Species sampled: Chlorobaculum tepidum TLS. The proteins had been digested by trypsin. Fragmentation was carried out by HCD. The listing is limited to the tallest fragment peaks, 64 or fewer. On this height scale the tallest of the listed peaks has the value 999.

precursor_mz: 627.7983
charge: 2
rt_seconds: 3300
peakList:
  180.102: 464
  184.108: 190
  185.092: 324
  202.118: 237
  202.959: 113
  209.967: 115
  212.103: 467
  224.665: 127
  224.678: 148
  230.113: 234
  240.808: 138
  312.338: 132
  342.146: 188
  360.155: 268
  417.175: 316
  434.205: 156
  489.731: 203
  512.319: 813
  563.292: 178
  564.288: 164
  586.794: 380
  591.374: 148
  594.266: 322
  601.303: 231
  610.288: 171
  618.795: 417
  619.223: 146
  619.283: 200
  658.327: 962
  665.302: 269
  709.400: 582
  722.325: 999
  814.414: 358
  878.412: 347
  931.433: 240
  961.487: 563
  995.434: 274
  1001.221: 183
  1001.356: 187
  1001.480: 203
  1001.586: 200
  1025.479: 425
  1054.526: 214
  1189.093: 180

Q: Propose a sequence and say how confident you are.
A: QTFGVGAGQM[Oxidation]SR (99%)

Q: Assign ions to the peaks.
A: 202.118 [a(2)], 212.103 [b(2)-H2O], 230.113 [b(2)], 360.155 [b(3)-NH3], 417.175 [b(4)-NH3], 434.205 [b(4)], 594.266 [y(5)], 601.303 [y(6)-CH4SO], 618.795 [precursor-H2O(2+)], 619.283 [precursor-NH3(2+)], 658.327 [y(7)-CH4SO], 665.302 [y(6)], 722.325 [y(7)], 814.414 [y(9)-CH4SO], 878.412 [y(9)], 961.487 [y(10)-CH4SO], 1025.479 [y(10)]

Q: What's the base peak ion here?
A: It is y(7) at m/z 722.325: the last 7 residues (GAGQMSR), charge 1+.

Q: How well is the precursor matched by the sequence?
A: The mass error is -0.2 ppm, as the calculated m/z is 627.7984.